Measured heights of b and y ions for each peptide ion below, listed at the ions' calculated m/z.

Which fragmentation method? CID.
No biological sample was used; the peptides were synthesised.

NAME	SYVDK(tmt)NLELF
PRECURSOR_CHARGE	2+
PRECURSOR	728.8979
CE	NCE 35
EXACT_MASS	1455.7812
251.103 / 2 = b2 | 279.170 / 12 = y2 | 350.171 / 2 = b3 | 408.213 / 3 = y3 | 465.198 / 3 = b4 |
468.753 / 1 = b6 2+ | 521.297 / 4 = y4 | 525.295 / 6 = b7 2+ | 554.316 / 1 = y7 2+ | 589.816 / 14 = b8 2+ |
603.850 / 9 = y8 2+ | 635.340 / 3 = y5 | 646.358 / 100 = b9 2+ | 685.382 / 7 = y9 2+ | 822.456 / 10 = b5 |
936.499 / 6 = b6 | 992.598 / 2 = y6 | 1049.583 / 16 = b7 | 1107.625 / 6 = y7 | 1178.625 / 25 = b8 |
1206.693 / 1 = y8
END

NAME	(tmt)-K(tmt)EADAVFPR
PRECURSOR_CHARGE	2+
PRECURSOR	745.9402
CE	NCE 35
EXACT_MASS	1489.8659
272.172 / 4 = y2 | 419.240 / 4 = y3 | 451.771 / 7 = b4 2+ | 452.730 / 2 = y8 2+ | 487.290 / 7 = b5 2+ |
518.309 / 3 = y4 | 536.824 / 11 = b6 2+ | 587.428 / 8 = b1 | 589.346 / 98 = y5 | 610.358 / 11 = b7 2+ |
658.884 / 4 = b8 2+ | 704.373 / 7 = y6 | 716.471 / 17 = b2 | 775.410 / 9 = y7 | 787.508 / 3 = b3 |
902.535 / 100 = b4 | 904.452 / 9 = y8 | 973.572 / 5 = b5 | 1072.640 / 8 = b6 | 1219.709 / 11 = b7 |
1316.761 / 3 = b8
END

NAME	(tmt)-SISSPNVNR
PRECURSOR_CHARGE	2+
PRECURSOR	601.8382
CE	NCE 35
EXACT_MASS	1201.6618
175.119 / 12 = y1 | 289.162 / 24 = y2 | 300.167 / 1 = y5 2+ | 317.202 / 65 = b1 | 388.230 / 6 = y3 |
430.286 / 49 = b2 | 443.741 / 2 = y8 2+ | 502.273 / 4 = y4 | 517.318 / 53 = b3 | 604.350 / 55 = b4 |
686.358 / 34 = y6 | 701.403 / 2 = b5 | 773.390 / 100 = y7 | 815.446 / 84 = b6 | 886.474 / 76 = y8 |
914.514 / 52 = b7 | 1028.557 / 59 = b8
END

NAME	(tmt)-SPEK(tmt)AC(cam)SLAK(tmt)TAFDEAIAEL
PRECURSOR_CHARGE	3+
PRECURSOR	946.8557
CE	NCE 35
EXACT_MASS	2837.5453
543.298 / 6 = b3 | 566.315 / 6 = b6 2+ | 609.831 / 6 = b7 2+ | 645.345 / 31 = y6 | 666.373 / 19 = b8 2+ |
701.892 / 19 = b9 2+ | 760.372 / 6 = y7 | 810.956 / 12 = y13 2+ | 854.472 / 25 = y14 2+ | 880.521 / 81 = b10 2+ |
900.555 / 6 = b4 | 907.441 / 6 = y8 | 931.045 / 25 = b11 2+ | 966.563 / 25 = b12 2+ | 1040.097 / 25 = b13 2+ |
1097.611 / 44 = b14 2+ | 1131.623 / 12 = b6 | 1148.635 / 12 = y17 2+ | 1162.132 / 31 = b15 2+ | 1197.651 / 100 = b16 2+ |
1213.156 / 6 = y18 2+ | 1254.193 / 75 = b17 2+ | 1261.682 / 12 = y19 2+ | 1289.711 / 50 = b18 2+
END